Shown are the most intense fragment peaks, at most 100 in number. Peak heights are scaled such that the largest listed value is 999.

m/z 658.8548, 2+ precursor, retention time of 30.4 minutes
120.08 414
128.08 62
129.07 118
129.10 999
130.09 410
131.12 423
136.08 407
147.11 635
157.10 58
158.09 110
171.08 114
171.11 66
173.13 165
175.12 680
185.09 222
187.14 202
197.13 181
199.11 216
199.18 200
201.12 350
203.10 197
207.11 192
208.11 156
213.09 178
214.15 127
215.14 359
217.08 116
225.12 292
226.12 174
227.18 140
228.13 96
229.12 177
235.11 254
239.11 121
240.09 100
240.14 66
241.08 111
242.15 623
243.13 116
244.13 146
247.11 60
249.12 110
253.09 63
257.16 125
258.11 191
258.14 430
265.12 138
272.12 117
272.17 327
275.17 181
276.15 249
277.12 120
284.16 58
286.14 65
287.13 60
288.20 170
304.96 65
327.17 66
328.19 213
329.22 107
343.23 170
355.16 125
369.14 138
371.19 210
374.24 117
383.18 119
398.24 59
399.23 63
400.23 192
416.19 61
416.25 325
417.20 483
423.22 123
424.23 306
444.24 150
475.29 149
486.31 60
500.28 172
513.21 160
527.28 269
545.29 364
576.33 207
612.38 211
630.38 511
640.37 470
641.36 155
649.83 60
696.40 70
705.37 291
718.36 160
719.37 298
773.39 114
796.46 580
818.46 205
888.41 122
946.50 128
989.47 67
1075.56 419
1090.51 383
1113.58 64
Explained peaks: y1 +K at 147.11; y2 +Q at 275.17; y3 +V at 374.24; y4 +T at 475.29; y5 +T at 576.33; y6 +E at 705.37; y7 +L at 818.46; y9 +EQ at 1075.56; b2 +LQ at 242.15; b3 +E at 371.19; y1-H2O at 129.10; y1-NH3 at 130.09; y2-H2O at 257.16; y2-NH3 at 258.14; b2-NH3 at 225.12; a2 at 214.15
Proposed sequence: LQEQLETTVQK (99%)
Molecular formula: C56H97N15O21 | Monoisotopic mass: 1315.6983 Da | Error: -2.5 ppm | Bonds covered: 9 of 10 | From protein: Spindle assembly abnormal protein 6 homolog (Sass6, Q80UK7) | Location: 446-456 | Measured neutral mass: 1315.695 Da | Residues whose order the peaks leave open: L1-Q2
Probable second peptide in the scan: TTSTEPSVIPQR [z=2] - y1 at 175.12; b2 at 203.10; y3 at 400.23; y5 at 612.38; y7 at 796.46; y10 at 1113.58

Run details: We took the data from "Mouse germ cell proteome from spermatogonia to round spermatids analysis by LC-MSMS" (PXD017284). The origin of the sample is Mus musculus. Proteins were digested with trypsin. Spectra from Q Exactive HF, fragmentation method HCD.